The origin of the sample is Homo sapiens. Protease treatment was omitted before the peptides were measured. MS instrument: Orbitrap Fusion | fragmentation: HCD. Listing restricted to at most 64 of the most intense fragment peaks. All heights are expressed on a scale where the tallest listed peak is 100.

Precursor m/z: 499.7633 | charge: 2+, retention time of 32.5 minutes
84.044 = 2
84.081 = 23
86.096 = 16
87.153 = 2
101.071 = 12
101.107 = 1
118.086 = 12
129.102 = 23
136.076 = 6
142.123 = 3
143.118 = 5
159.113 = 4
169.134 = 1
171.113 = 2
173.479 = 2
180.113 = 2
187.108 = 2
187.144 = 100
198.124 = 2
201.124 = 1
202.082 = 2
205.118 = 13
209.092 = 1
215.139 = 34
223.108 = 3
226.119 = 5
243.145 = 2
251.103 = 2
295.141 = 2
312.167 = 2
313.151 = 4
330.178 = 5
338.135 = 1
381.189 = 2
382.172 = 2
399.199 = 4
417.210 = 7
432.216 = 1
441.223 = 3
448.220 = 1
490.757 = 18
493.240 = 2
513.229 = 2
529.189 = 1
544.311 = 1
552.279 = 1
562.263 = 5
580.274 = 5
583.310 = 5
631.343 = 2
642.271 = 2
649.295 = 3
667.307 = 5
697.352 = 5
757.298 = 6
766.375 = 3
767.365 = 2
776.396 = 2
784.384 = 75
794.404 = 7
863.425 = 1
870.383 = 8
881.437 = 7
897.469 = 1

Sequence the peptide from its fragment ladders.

In neutral form, the 2+ precursor at m/z 499.7633 has a mass of 997.512 Da.

The y ladder begins at 19.018 (water plus a proton) and is read from the C-terminus:
y1 118.086: +99.068 = V
y2 205.118: +87.032 = S
y? 583.310: +378.192 = a gap (residues unknown)
y? 697.352: +114.042 = N
y? 784.384: +87.032 = S
y? 897.469: +113.085 = L/I
Going from the last y ion to the whole peptide (MH+): 101.05 = T

From the N-terminus, the b series, with one proton (1.007) as its origin:
b2 215.139: +214.132 = maybe L/I + T; order not shown
b? 544.311: +329.172 = a gap (residues unknown)
b? 631.343: +87.032 = S
b? 794.404: +163.061 = Y
b? 881.437: +87.033 = S
From the last b ion to the whole peptide (MH+, less water): 99.07 = V

b 544.311 plus y 583.310 differs from the neutral mass plus two protons by 128.09 = K

The matched peptide is TLSNKSYSV, calculated mass 997.508 Da. These steps cannot tell L from I.

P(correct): 0.99
Peak annotations:
imm K-NH3 84.081
imm L/I 86.096
imm K 101.107
y(1) 118.086
imm Y 136.076
y(2)-H2O 187.108
a(2) 187.144
int LS 201.124
int SN 202.082
y(2) 205.118
b(2) 215.139
int SY-CO 223.108
int NK 243.145
int SY 251.103
int SNK-H2O 312.167
int SNK 330.178
int SYS 338.135
int SNKS 417.210
b(8)-H2O(2+) 432.216
b(8)(2+) 441.223
parent-H2O(2+) 490.757
int NKSY 493.240
b(5) 544.311
y(5) 583.310
b(6) 631.343
y(6) 697.352
y(7)-H2O 766.375
y(7)-NH3 767.365
b(7)-H2O 776.396
y(7) 784.384
b(7) 794.404
b(8)-H2O 863.425
b(8) 881.437
y(8) 897.469